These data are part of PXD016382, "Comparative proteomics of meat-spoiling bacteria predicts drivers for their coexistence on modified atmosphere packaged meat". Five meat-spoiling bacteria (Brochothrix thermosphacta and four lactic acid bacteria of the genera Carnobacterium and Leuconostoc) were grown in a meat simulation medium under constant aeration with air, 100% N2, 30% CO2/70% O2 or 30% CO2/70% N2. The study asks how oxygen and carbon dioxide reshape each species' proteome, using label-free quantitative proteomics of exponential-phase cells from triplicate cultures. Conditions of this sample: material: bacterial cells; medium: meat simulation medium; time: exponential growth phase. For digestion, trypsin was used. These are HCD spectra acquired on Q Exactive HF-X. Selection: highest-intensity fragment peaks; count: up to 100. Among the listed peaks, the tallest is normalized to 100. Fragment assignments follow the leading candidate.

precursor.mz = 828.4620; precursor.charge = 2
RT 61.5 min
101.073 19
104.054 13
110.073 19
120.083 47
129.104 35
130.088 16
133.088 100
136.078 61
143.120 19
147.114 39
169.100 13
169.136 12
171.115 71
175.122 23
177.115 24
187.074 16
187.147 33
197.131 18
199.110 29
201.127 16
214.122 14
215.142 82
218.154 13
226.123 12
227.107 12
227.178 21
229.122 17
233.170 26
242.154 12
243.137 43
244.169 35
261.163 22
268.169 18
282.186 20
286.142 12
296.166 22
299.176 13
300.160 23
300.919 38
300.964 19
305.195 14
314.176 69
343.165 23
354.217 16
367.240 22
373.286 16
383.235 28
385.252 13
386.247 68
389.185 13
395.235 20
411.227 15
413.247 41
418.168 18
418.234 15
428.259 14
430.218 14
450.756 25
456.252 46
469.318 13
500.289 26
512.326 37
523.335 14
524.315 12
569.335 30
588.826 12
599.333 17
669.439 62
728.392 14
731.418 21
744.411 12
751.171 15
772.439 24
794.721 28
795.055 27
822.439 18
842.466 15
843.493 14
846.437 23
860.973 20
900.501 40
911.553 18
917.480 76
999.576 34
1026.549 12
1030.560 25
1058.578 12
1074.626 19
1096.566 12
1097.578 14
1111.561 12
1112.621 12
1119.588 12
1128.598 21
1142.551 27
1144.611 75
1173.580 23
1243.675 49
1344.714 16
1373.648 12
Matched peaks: 215.142 a2+, 917.480 y9+, 1144.611 y11+, 314.176 b3+, 1243.675 y12+, 243.137 b2+, 413.247 b4+, 1030.560 y10+, 846.437 y8+, 175.122 y1+, 300.160 internal IAD, 296.166 b3-H2O+, 731.418 y7+, 395.235 b4-H2O+, 385.252 a4+, 299.176 internal NIA, 242.154 internal AAV
Putative IDs: {"EIAVVNIADSVEAAVR": 0.99}
Modifications: none
Calculated mass: 1654.8890 Da
Precursor mass error: +12.3 ppm
Matched intensity: 25%
Backbone bonds with an ion: 9 of 15
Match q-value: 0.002
Neutral mass: 1654.909 Da